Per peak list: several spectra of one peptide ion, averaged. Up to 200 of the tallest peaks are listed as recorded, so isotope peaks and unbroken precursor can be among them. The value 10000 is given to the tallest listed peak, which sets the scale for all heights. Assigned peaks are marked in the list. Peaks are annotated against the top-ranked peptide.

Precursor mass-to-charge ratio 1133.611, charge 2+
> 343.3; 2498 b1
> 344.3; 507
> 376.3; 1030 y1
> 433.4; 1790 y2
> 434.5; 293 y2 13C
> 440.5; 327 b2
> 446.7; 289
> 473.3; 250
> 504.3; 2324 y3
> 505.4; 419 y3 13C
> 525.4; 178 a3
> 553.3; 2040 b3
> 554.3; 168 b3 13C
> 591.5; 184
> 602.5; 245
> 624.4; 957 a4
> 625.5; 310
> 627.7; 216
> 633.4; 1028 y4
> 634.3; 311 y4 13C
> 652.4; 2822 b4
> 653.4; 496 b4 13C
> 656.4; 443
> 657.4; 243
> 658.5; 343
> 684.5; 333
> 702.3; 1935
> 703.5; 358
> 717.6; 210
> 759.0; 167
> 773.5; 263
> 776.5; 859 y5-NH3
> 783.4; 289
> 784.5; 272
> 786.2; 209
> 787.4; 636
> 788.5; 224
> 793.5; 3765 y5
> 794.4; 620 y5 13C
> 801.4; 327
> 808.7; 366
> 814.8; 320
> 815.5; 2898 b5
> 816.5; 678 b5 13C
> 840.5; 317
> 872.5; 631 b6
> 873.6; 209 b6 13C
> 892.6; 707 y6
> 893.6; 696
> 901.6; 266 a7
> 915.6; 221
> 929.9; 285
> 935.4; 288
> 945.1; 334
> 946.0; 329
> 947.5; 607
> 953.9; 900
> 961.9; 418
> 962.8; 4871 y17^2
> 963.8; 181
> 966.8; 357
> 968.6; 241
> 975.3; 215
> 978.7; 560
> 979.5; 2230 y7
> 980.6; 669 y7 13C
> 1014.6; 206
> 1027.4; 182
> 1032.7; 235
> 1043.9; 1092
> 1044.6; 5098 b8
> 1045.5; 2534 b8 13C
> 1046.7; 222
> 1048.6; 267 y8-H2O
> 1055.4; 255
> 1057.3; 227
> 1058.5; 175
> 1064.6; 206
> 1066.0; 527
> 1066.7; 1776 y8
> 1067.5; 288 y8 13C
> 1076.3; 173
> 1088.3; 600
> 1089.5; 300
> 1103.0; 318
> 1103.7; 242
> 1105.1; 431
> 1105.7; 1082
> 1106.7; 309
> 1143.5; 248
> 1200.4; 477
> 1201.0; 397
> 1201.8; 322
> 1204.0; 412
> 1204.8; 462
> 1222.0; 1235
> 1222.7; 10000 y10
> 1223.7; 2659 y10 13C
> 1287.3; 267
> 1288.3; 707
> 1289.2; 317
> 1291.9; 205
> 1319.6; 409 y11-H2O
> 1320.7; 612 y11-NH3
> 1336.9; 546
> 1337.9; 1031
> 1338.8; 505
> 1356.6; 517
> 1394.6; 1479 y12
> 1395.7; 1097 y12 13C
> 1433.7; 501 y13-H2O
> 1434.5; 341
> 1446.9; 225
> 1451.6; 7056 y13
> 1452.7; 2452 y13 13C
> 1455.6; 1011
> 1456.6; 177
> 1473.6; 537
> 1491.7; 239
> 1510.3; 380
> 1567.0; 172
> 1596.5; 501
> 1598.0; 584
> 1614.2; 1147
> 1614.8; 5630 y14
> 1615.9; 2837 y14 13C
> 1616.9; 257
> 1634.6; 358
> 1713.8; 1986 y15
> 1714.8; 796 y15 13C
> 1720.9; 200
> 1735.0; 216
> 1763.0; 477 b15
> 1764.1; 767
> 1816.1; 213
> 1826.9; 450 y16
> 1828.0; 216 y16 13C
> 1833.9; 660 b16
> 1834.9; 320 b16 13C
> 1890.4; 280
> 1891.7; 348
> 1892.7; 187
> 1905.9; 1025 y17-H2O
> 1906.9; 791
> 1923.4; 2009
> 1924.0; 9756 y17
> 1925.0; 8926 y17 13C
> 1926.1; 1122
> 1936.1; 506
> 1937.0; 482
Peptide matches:
1. [TMT6plex]-IPLVYGGDVGSSVC[Carbamidomethyl]EAGK[TMT6plex] 99%
Molecular formula: C94[13C]8H166N22[15N]2O31S; Explained intensity: 71%

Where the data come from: In terms of species, the sample is from Zea mays. How were the ions fragmented? By CID. The fragment scans are low resolution (about ±0.5 m/z).